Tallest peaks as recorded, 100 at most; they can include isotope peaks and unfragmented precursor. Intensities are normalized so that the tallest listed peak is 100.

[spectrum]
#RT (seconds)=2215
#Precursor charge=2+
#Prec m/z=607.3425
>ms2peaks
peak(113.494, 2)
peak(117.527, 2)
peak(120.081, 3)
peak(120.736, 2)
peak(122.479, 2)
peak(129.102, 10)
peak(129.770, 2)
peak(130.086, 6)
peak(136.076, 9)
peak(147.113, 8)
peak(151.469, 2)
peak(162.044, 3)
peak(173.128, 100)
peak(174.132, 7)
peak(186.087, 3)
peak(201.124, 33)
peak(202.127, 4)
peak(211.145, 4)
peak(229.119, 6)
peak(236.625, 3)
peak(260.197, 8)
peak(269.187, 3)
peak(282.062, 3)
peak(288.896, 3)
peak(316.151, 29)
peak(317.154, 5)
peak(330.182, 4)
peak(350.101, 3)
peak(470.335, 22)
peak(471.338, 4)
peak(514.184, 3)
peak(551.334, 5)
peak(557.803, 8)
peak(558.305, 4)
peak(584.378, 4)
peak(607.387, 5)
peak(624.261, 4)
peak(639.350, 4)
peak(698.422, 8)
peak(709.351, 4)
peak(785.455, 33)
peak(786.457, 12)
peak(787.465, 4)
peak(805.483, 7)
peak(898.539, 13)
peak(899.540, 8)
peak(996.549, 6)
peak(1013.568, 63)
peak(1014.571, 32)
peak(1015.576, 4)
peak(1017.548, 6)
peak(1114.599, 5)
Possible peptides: {"SIDLSNNPLLK": "almost certain, 99%"}
Formula: C53H92N14O18
Mass error: -0.8 ppm
Matched intensity: 79%
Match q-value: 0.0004
Species: Flavobacterium johnsoniae
Stretches of unproven order: S1-I2, P8-L9
Fragment assignments: 129.102 is y1-H2O, 130.086 is y1-NH3, 147.113 is y1, 173.128 is a2, 174.132 is a2 M+1, 201.124 is b2, 202.127 is b2 M+1, 211.145 is internal PL, 229.119 is internal ID, 260.197 is y2, 316.151 is b3, 317.154 is b3 M+1, 470.335 is y4, 471.338 is y4 M+1, 584.378 is y5, 698.422 is y6, 785.455 is y7, 786.457 is y7 M+1, 787.465 is y7 M+2, 898.539 is y8, 899.540 is y8 M+1, 1013.568 is y9, 1014.571 is y9 M+1, 1015.576 is y9 M+2

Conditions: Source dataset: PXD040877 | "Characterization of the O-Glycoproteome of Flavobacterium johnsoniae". Sample from Flavobacterium johnsoniae UW101. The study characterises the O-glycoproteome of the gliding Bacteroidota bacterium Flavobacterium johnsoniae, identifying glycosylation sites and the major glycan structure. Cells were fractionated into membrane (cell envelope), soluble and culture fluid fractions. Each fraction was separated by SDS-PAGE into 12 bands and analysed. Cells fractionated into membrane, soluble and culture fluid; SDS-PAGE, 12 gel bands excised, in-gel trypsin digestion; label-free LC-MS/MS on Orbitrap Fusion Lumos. The sample: strain: UW101; extract: SDS-PAGE gel bands, trypsin digest. The proteins were cleaved with trypsin. Mass spectrometer used: Orbitrap Fusion Lumos.